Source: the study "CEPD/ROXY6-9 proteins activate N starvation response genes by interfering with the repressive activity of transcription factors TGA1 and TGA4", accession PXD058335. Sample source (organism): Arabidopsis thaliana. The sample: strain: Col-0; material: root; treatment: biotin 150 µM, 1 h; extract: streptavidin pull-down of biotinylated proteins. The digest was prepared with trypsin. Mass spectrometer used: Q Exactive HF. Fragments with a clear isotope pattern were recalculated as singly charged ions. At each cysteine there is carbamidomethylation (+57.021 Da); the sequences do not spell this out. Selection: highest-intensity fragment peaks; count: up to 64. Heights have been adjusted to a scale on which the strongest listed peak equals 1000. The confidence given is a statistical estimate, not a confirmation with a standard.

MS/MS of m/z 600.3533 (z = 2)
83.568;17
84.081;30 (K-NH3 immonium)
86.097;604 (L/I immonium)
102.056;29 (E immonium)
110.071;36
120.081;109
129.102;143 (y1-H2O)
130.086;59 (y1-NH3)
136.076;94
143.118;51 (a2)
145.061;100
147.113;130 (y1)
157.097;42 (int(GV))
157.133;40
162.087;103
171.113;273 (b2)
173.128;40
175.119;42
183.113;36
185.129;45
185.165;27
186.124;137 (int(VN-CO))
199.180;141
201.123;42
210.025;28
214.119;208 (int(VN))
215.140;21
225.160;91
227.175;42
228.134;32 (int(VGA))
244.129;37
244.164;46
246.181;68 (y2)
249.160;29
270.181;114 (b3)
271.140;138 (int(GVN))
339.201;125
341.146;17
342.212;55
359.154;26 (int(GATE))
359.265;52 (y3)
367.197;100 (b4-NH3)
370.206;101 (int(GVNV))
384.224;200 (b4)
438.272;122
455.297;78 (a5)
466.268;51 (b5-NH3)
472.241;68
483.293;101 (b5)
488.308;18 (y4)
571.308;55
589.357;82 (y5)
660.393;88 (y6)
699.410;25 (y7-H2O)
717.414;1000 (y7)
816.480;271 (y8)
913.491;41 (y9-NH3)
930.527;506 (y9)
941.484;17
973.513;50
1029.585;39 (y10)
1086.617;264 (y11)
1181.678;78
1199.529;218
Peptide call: IGVNVGATELVK (secure)
Formula: C53H94N14O17 | Monoisotopic mass: 1198.6921 Da | Bond coverage: 11 of 11 | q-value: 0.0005 | Order taken from the database: none